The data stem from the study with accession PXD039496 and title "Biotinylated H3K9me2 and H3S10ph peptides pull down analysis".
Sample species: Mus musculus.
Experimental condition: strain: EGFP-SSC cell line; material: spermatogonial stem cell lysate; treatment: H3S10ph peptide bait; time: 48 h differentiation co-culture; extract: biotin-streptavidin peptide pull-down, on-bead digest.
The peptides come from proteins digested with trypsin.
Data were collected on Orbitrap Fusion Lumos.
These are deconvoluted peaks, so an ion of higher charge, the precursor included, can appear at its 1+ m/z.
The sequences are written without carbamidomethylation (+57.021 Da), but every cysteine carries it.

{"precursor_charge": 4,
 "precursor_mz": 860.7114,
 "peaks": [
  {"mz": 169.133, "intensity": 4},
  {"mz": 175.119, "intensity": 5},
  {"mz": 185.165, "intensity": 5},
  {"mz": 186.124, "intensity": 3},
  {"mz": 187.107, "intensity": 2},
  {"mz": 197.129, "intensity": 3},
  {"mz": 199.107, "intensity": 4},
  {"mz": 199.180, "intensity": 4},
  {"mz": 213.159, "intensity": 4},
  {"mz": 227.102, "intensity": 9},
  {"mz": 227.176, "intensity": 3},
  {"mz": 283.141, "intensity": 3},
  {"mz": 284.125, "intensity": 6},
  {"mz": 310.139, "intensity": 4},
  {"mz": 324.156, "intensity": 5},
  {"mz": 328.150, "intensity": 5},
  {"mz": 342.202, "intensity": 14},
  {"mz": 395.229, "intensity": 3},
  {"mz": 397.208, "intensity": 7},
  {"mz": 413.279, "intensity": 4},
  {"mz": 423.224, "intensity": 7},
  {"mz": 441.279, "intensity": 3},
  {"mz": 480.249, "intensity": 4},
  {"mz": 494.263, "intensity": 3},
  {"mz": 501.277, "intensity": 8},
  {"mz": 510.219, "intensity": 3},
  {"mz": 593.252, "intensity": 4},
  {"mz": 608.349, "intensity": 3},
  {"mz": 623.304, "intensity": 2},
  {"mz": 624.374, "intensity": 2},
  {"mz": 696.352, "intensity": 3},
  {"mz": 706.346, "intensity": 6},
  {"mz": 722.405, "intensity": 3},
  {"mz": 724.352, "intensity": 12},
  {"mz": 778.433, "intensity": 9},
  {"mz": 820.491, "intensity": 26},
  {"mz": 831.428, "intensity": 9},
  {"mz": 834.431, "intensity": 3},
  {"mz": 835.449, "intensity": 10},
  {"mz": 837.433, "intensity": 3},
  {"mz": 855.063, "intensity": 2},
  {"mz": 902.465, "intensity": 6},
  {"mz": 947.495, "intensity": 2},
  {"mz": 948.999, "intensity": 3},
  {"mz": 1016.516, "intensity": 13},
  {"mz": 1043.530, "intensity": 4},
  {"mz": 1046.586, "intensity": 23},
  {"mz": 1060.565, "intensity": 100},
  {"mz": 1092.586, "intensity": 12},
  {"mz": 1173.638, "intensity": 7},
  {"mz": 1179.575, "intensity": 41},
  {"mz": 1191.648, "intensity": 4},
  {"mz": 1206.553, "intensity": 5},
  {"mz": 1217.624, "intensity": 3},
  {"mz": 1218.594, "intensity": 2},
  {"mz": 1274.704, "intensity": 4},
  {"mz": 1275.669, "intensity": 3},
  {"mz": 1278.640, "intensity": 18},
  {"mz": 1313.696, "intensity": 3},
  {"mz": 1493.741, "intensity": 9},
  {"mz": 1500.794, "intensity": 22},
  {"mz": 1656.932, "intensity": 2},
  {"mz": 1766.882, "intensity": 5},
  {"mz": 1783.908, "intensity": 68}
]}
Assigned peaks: 169.13 -> internal-PV-CO | 175.12 -> y1 | 185.17 -> a2 | 186.12 -> internal-GK | 197.13 -> internal-PV | 199.11 -> internal-PE-CO | 213.16 -> b2 | 227.10 -> internal-PE | 283.14 -> internal-PQG | 284.13 -> internal-PGE | 310.14 -> internal-PET-H2O | 324.16 -> internal-PEP | 328.15 -> internal-PET | 397.21 -> internal-EPVA | 423.22 -> internal-PEPV | 494.26 -> internal-PEPVA | 510.22 -> internal-PGEPE | 623.30 -> internal-PEPVAE | 624.37 -> b6 | 778.43 -> y7 | 820.49 -> b8 | 835.45 -> y8 | 949.00 -> y18++ | 1043.53 -> y10-NH3 | 1046.59 -> b10 | 1060.57 -> y10 | 1173.64 -> y11 | 1274.70 -> y12 | 1500.79 -> y14 | 1656.93 -> b16 | 1766.88 -> y17-NH3 | 1783.91 -> y17
Best hit: VLGKPEPVPEPVAETLPGEPETLPQGPANAHLR (0.90)
Monoisotopic mass: 3438.8147 Da; Explained intensity: 64%; Bond coverage: 13 of 32; Measured neutral mass: 3438.816 Da